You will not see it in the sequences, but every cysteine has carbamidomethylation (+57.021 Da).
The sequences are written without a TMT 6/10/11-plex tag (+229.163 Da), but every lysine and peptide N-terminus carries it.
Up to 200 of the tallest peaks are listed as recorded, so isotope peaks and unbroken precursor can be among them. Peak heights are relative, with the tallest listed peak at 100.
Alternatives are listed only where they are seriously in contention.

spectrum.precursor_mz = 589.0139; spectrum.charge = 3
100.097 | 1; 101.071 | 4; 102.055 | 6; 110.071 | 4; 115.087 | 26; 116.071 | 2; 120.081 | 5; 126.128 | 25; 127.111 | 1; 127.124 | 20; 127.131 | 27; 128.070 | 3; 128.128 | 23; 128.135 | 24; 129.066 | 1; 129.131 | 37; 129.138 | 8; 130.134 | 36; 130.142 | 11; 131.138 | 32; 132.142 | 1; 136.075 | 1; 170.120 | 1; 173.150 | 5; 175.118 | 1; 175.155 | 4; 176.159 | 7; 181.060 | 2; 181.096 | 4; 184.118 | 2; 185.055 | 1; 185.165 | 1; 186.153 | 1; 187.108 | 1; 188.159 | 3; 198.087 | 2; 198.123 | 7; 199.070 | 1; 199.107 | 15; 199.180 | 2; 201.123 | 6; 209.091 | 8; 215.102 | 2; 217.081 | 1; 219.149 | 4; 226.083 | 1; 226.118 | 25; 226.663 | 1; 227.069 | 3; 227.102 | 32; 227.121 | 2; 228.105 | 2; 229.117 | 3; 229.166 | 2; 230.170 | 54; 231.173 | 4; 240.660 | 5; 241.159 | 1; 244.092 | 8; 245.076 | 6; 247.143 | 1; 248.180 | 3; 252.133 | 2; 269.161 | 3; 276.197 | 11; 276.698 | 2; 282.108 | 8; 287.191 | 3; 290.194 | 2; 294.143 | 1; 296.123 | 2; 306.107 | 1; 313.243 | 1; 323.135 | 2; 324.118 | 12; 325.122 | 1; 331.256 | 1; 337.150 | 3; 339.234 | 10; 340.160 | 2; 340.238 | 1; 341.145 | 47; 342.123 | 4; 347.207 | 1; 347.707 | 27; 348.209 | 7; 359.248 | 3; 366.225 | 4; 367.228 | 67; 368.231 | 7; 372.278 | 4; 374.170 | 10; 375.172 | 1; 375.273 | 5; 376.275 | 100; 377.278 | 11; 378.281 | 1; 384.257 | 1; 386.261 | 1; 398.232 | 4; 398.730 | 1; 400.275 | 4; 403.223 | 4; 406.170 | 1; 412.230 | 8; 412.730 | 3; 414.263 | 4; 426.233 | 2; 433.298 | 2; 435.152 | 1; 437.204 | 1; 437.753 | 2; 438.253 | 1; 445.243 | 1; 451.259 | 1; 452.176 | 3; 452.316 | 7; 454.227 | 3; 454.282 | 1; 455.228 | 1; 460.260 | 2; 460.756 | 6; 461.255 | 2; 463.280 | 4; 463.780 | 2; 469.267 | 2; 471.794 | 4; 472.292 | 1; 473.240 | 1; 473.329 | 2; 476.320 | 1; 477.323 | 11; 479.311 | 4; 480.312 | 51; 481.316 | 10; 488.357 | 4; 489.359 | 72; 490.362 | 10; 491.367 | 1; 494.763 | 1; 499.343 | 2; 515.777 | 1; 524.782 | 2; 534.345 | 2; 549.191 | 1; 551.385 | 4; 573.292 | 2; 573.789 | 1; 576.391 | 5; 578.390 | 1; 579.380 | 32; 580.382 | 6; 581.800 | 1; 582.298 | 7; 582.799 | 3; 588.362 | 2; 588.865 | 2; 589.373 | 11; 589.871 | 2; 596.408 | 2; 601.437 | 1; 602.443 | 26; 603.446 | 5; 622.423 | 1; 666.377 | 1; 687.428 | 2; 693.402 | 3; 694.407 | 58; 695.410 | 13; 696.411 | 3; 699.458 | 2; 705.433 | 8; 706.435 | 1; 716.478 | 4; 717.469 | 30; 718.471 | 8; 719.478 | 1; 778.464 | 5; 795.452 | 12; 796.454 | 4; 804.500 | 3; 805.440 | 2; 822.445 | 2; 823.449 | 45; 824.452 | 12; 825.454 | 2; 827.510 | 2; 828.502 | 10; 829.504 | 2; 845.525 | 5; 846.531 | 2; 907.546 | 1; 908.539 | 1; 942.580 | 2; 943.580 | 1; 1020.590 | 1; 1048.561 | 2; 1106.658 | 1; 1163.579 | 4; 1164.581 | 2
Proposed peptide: HLVDEPQN(+0.98)LIK (prob. 99%)
Modified residues: deamidation on N8
Monoisotopic mass: 1764.0187 Da
Backbone bonds with an ion: 10 of 10
Observed mass: 1764.020 Da
Order not fixed by the main ion series: none
Peak labels: 101.07 -> imm Q; 102.06 -> imm E; 110.07 -> imm H; 126.13 -> reporter; 127.12 -> reporter; 127.13 -> reporter; 128.13 -> reporter; 128.14 -> reporter; 129.13 -> reporter; 129.14 -> reporter; 130.13 -> reporter; 130.14 -> reporter; 131.14 -> reporter; 132.14 -> reporter M+1; 184.12 -> b1(2+); 187.11 -> internal VD-CO; 198.12 -> internal PQ-CO; 199.11 -> internal EP-CO; 201.12 -> internal N(+0.98)L-CO; 209.09 -> internal EP-H2O; 215.10 -> internal VD; 217.08 -> internal DE-CO; 226.12 -> internal PQ; 227.10 -> internal EP; 228.11 -> internal EP M+1; 229.12 -> internal N(+0.98)L; 230.17 -> whole tag; 231.17 -> whole tag M+1; 240.66 -> b2(2+); 241.16 -> b2(2+) M+1; 244.09 -> internal QN(+0.98); 245.08 -> internal DE; 290.19 -> b3(2+); 339.23 -> a1; 340.24 -> a1 M+1; 341.15 -> internal PQN(+0.98); 347.71 -> b4(2+); 348.21 -> b4(2+) M+1; 359.25 -> y1-NH3; 367.23 -> b1; 368.23 -> b1 M+1; 376.28 -> y1; 377.28 -> y1 M+1; 378.28 -> y1 M+2; 403.22 -> b5-H2O(2+); 412.23 -> b5(2+); 412.73 -> b5(2+) M+1; 452.32 -> a2; 454.23 -> internal PQN(+0.98)L; 455.23 -> internal PQN(+0.98)L M+1; 460.76 -> b6(2+); 461.26 -> b6(2+) M+1; 463.28 -> y6-NH3(2+); 463.78 -> y6-NH3(2+) M+1; 471.79 -> y6(2+); 472.29 -> y6(2+) M+1; 480.31 -> b2; 481.32 -> b2 M+1; 489.36 -> y2; 490.36 -> y2 M+1; 491.37 -> y2 M+2; 515.78 -> b7-H2O(2+); 524.78 -> b7(2+); 551.39 -> a3; 573.29 -> b8-H2O(2+); 573.79 -> b8-H2O(2+) M+1; 579.38 -> b3; 580.38 -> b3 M+1; 582.30 -> b8(2+); 582.80 -> b8(2+) M+1; 602.44 -> y3; 603.45 -> y3 M+1; 694.41 -> b4; 695.41 -> b4 M+1; 696.41 -> b4 M+2; 699.46 -> y4-H2O; 717.47 -> y4; 718.47 -> y4 M+1; 719.48 -> y4 M+2; 795.45 -> a5; 796.45 -> a5 M+1; 805.44 -> b5-H2O; 823.45 -> b5; 824.45 -> b5 M+1; 825.45 -> b5 M+2; 828.50 -> y5-NH3; 829.50 -> y5-NH3 M+1; 845.53 -> y5; 846.53 -> y5 M+1; 942.58 -> y6; 943.58 -> y6 M+1; 1048.56 -> b7; 1163.58 -> b8; 1164.58 -> b8 M+1

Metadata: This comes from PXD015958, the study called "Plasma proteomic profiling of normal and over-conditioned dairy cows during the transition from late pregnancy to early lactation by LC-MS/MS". Taxonomy: Bos taurus. Conditions of this sample: strain: Holstein; material: blood plasma. Proteins were proteolysed with trypsin. The spectra were recorded on Q Exactive Plus.